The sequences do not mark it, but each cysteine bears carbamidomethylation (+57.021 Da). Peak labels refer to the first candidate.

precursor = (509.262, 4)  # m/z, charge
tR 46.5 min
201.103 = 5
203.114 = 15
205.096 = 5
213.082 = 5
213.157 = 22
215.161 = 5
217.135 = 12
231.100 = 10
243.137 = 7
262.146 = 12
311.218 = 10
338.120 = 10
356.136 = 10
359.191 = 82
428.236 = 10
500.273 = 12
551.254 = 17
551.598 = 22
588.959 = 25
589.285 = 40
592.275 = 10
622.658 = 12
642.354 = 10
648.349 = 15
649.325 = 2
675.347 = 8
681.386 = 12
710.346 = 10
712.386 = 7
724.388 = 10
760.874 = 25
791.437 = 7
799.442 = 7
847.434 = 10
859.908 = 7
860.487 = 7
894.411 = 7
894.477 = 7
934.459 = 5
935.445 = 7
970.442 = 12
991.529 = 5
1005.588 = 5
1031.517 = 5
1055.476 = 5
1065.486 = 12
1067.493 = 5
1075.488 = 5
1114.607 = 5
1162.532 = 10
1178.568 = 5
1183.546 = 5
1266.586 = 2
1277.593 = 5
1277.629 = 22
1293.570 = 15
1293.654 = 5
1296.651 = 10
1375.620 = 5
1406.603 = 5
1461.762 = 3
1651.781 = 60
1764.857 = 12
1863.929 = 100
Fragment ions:
| m/z | ion |
|---|---|
| 262.146 | y2 +DK |
| 359.191 | y3 +P |
| 970.442 | y9 |
| 1183.546 | y11 +GR |
| 592.275 | y11++ |
| 1296.651 | y12 +L |
| 760.874 | y14++ +SH |
| 1651.781 | y15 +M |
| 551.254 | y15+++ |
| 1764.857 | y16 +L |
| 588.959 | y16+++ |
| 1863.929 | y17 +V |
| 724.388 | b14++ |
| 935.445 | b18-H2O++ |
Proposed peptide: AVVLMSHLGRPDGNPMPDK (confidence 0.99)
Elemental formula: C87H144N26O26S2
Calculated mass: 2033.0187 Da
Intensity explained: 46%
Bonds covered: 10 of 18
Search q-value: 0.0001
Order taken from the database: A1-V2, S6-H7, G9-R10, P11-N14, P15-M16, D18-K19

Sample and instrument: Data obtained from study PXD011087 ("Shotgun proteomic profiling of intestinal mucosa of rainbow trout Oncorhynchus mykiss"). Material from Oncorhynchus mykiss was analysed. Conditions of this sample: material: posterior intestinal mucosa; treatment: mock exposure (sterile tryptic soya broth); time: 3 days post exposure; extract: FASP tryptic digest. Enzyme used for proteolysis: trypsin. Spectra were acquired on TripleTOF 5600.